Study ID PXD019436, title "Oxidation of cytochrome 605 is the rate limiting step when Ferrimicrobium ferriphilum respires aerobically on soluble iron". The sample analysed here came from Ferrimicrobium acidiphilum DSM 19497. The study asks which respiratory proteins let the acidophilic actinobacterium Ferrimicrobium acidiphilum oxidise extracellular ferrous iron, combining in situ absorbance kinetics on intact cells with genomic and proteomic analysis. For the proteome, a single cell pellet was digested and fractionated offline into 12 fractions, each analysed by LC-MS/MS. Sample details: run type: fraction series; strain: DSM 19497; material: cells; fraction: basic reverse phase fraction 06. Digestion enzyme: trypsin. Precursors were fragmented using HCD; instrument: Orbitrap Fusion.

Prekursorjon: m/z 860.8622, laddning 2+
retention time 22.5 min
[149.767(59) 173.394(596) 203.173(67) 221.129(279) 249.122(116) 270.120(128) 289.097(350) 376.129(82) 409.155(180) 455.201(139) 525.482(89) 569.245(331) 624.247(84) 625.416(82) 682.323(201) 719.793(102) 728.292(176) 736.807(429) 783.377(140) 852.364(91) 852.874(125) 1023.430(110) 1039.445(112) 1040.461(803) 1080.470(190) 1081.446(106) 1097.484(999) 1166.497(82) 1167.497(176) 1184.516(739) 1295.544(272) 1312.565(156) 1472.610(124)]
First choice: TFC(+57.02)QSGPC(+57.02)TINNAHN - secure
Modifications: carbamidomethylation on C3 and carbamidomethylation on C8 | Precursor mass error: +0.3 ppm | Explained intensity: 79% | Cleavages seen: 10 of 14 | Source protein: Uncharacterized protein (FEAC_24950, A0A0D8FU75) | Organism: Ferrimicrobium acidiphilum | Precursor neutral mass: 1719.710 Da | Cleavage: one end was not made by the enzyme | Order not fixed by the main ion series: T1-F2, P7-C8, N12-A13, H14-N15
Peak identities:
* 270.120 = y2
* 455.201 = y4
* 569.245 = y5
* 682.323 = y6
* 783.377 = y7
* 1040.461 = y9
* 1097.484 = y10
* 1184.516 = y11
* 1312.565 = y12
* 1472.610 = y13
* 736.807 = y13++
* 249.122 = b2
* 409.155 = b3
* 624.247 = b5
* 1023.430 = y9-NH3
* 1166.497 = y11-H2O
* 1167.497 = y11-NH3
* 1295.544 = y12-NH3
* 728.292 = y13-NH3++
* 221.129 = a2
* 289.097 = int(C(+57.02)Q)
* 376.129 = int(C(+57.02)QS)